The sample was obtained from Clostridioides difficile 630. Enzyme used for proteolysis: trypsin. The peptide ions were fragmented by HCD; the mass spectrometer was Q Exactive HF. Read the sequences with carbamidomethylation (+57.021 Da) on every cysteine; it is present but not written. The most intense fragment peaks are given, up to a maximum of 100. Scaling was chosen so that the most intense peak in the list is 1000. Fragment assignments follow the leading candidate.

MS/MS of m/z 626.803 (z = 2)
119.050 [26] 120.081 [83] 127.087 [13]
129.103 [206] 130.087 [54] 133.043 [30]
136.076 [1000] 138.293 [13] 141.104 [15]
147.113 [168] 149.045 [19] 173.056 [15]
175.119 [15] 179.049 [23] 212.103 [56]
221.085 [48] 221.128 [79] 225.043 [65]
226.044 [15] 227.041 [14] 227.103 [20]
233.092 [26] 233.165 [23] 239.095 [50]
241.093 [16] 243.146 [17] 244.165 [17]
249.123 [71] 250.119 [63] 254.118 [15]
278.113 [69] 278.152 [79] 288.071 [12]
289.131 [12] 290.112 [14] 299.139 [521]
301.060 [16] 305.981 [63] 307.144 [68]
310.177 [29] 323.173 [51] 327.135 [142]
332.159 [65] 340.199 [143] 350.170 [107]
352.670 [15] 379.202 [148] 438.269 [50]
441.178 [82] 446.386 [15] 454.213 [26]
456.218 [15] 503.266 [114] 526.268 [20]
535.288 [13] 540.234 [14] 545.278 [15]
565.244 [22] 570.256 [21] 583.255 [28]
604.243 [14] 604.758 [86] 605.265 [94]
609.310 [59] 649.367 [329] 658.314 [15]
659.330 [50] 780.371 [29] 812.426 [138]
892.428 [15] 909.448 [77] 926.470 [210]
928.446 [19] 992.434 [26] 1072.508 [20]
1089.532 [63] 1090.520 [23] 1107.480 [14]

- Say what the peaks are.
  147.113 → y1 +K
310.177 → y2 +Y
438.269 → y3 +K
649.367 → y5 +PN
812.426 → y6 +Y
926.470 → y7 +N
1089.532 → y8 +Y
545.278 → y8^2
327.135 → b2 +YY
441.178 → b3 +N
604.243 → b4 +Y
129.103 → y1-H2O
130.087 → y1-NH3
535.288 → y4-NH3
909.448 → y7-NH3
1072.508 → y8-NH3
299.139 → a2
212.103 → internal-PN
243.146 → internal-NK
250.119 → internal-YN-CO
278.113 → internal-YN
340.199 → internal-PNK
503.266 → internal-YPNK
136.076 → immonium Y

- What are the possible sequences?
  1) YYNYPNKYK (99%)

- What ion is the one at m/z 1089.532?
  The ion y8 gives the peak at m/z 1089.532; it corresponds to the last 8 residues (YNYPNKYK), charge 1+.

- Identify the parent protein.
  Spore coat protein CotA (cotA, Q186G8), residues 37 to 45.

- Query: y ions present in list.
  y1, y2, y3, y5, y6, y7 and y8.

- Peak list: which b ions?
  b2, b3 and b4.